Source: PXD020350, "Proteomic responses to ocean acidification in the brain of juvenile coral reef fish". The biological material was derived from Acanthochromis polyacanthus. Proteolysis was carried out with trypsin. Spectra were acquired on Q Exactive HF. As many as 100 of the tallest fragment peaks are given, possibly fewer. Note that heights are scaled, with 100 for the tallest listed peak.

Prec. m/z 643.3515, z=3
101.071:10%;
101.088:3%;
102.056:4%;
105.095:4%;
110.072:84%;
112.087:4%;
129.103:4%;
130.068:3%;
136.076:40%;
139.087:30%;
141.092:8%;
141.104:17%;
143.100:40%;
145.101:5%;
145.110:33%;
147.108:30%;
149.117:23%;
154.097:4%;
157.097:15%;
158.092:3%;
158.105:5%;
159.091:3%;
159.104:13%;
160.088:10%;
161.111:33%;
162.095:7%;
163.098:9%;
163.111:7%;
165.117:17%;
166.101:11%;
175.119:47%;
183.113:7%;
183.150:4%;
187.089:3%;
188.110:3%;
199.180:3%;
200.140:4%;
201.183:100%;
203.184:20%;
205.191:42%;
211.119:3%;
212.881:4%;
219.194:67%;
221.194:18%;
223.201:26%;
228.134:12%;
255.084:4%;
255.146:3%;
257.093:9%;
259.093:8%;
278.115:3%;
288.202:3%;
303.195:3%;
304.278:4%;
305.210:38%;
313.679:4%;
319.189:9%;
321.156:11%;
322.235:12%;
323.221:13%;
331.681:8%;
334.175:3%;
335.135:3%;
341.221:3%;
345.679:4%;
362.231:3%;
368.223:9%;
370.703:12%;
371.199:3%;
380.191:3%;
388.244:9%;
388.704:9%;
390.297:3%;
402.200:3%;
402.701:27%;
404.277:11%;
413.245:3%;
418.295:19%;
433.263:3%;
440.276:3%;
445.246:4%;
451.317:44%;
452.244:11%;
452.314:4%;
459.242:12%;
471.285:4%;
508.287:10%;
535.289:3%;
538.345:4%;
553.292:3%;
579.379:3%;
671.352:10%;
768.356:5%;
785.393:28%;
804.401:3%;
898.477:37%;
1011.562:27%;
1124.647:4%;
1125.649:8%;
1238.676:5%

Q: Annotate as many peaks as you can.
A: immonium H at 110.072; immonium R-17 at 112.087; immonium Y at 136.076; y1-17 at 158.092; y1 at 175.119; cleaved tag at 305.210; y2-17 at 321.156; internal YGL at 334.175; internal NYG at 335.135; b3^2 at 345.679; b4^2 at 402.701; b1 at 452.244; b5^2 at 459.242; y4 at 508.287; b2-18 at 535.289; b2 at 553.292; y5 at 671.352; y6-17 at 768.356; y6 at 785.393; b4 at 804.401; y7 at 898.477; y8 at 1011.562; y9 at 1124.647; b7-18 at 1125.649; y10 at 1238.676

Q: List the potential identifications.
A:
1) [+304.2054]-M[+15.9949]THNLLLNYGLYR (confidence 99%)

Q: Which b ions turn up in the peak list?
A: b1, b2, b3, b4 and b5.